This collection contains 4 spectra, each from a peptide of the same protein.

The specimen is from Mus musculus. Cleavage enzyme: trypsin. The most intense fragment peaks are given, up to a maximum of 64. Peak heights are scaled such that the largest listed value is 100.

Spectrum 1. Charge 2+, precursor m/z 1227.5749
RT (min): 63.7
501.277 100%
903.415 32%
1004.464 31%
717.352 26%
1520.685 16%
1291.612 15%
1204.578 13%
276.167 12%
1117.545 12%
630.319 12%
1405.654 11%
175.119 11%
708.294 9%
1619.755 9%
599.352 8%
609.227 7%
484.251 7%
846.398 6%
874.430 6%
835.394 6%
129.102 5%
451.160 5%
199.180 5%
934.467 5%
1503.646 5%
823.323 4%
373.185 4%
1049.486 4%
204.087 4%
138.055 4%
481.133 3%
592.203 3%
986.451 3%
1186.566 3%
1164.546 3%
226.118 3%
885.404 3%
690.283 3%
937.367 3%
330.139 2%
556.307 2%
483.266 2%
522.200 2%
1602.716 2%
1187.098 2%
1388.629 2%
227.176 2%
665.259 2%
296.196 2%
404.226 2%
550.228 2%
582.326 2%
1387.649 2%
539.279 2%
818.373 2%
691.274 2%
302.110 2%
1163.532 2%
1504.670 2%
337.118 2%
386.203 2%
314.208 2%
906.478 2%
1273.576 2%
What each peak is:
175.119,y1
199.180,a2
226.118,PQ internal
227.176,b2
276.167,y2
296.196,b3-18
314.208,b3
330.139,SANG internal
337.118,GC(+47.98)K internal
386.203,ISAN internal
404.226,y3
451.160,NGC(+47.98)K internal
483.266,y4-18
484.251,y4-17
501.277,y4
539.279,b6-17
556.307,b6
630.319,y5
690.283,b7-17
717.352,y6
818.373,b8-17
835.394,b8
846.398,y7
874.430,y16^2
885.404,y8-18
903.415,y8
934.467,b9
986.451,y9-18
1004.464,y9
1049.486,b10
1117.545,y10
1163.532,b11
1186.566,y11-18
1204.578,y11
1291.612,y12
1387.649,y13-18
1388.629,y13-17
1405.654,y13
1503.646,y14-17
1520.685,y14
1602.716,y15-17
1619.755,y15
Best match: IISANGC(+47.98)KVDNSSLTGESEPQTR
Assignment confidence: 85%
Alternatives: none

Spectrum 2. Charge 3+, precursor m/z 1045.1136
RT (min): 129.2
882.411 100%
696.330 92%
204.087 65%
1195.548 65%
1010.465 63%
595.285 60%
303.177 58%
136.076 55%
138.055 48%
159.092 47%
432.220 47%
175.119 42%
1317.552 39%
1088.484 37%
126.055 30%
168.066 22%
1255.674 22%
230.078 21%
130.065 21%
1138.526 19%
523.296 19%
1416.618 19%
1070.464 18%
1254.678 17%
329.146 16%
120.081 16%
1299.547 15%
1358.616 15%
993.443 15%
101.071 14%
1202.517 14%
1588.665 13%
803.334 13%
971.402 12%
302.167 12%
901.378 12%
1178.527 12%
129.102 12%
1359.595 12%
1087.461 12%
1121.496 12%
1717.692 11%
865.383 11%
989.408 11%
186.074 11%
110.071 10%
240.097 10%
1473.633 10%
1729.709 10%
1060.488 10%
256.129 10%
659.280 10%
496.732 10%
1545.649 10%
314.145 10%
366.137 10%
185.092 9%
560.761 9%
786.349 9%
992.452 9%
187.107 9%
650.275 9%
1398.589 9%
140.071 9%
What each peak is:
101.071,imm. Q
136.076,imm. Y
159.092,imm. W
175.119,y1
230.078,ND internal
303.177,y2
314.145,GQQ internal
329.146,VND internal
432.220,y3
496.732,y7-18^2
560.761,y8-18^2
595.285,y4
650.275,b10-18^2
659.280,b10^2
696.330,y5
803.334,b6
865.383,y6-17
882.411,y6
971.402,b7-18
989.408,b7
992.452,y7-18
993.443,y7-17
1010.465,y7
1060.488,a8
1070.464,b8-18
1088.484,b8
1121.496,y8-17
1138.526,y8
1178.527,y9-17
1195.548,y9
1202.517,b9
1299.547,b10-18
1317.552,b10
1358.616,y10
1398.589,b11-18
1416.618,b11
1473.633,y11
1545.649,b12
1588.665,y12
1717.692,y13
Best match: ETWDDRWVNDVEDS(+27.99)YGQQWTYEQR
Assignment confidence: 90%
Alternatives: none

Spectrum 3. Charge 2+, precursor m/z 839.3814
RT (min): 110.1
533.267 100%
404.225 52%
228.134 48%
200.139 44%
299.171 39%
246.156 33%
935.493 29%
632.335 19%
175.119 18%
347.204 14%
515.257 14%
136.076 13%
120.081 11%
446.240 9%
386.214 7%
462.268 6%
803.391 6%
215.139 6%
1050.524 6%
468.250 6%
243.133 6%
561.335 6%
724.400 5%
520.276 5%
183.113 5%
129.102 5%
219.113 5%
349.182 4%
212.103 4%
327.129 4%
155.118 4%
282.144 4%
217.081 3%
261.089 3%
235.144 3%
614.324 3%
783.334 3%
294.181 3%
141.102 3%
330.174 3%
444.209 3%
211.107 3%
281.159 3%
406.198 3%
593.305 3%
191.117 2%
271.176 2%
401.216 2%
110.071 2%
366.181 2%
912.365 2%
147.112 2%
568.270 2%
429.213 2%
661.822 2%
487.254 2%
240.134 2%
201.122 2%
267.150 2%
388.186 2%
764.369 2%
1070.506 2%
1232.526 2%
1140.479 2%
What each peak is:
120.081,imm. F
175.119,y1
191.117,AF-28 internal
200.139,a2
211.107,b2-17
219.113,AF internal
228.134,b2
246.156,y2
271.176,a3
281.159,b3-18
282.144,b3-17
299.171,b3
330.174,y3-17
347.204,y3
366.181,AFF internal
386.214,y4-18
404.225,y4
429.213,b4-17
446.240,b4
515.257,y5-18
533.267,y5
593.305,b5
614.324,y6-18
632.335,y6
783.334,y7
1232.526,y11
Best match: NIAFFSTNC(+47.98)VEGTAR
Assignment confidence: 90%
Alternatives: none

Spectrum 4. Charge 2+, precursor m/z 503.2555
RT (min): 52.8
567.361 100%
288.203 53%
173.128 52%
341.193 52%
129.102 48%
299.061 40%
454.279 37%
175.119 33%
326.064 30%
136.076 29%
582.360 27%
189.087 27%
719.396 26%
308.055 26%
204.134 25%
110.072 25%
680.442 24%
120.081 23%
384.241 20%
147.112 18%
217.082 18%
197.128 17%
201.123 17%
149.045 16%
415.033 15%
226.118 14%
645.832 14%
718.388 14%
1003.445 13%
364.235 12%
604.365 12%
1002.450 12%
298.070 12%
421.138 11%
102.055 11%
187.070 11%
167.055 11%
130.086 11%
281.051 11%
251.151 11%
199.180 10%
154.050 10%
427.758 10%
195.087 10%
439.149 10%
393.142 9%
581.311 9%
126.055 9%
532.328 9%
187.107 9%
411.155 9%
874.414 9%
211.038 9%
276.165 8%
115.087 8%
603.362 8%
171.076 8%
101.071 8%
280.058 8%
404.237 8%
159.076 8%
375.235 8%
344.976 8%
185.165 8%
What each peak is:
110.072,imm. H
129.102,y1-18
130.086,y1-17
147.112,y1
187.107,y2-17
204.134,y2
211.038,a2
298.070,a3
308.055,b3-18
326.064,b3
341.193,y3
364.235,LLH internal
375.235,y7-18^2
384.241,y7^2
411.155,a4
421.138,b4-18
427.758,y8^2
439.149,b4
454.279,y4
567.361,y5
680.442,y6
Best match: C(+47.98)SSILLHGK
Assignment confidence: 90%
Alternatives: none

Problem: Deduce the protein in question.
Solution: Sodium/potassium-transporting ATPase subunit alpha-1 (Atp1a1, Q8VDN2).

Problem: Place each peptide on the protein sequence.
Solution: IISANGCKVDNSSLTGESEPQTR (205-227), NIAFFSTNCVEGTAR (241-255), CSSILLHGK (518-526), ETWDDRWVNDVEDSYGQQWTYEQR (888-911).

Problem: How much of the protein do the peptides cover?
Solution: Sequence coverage: 71/1023 residues, 7%.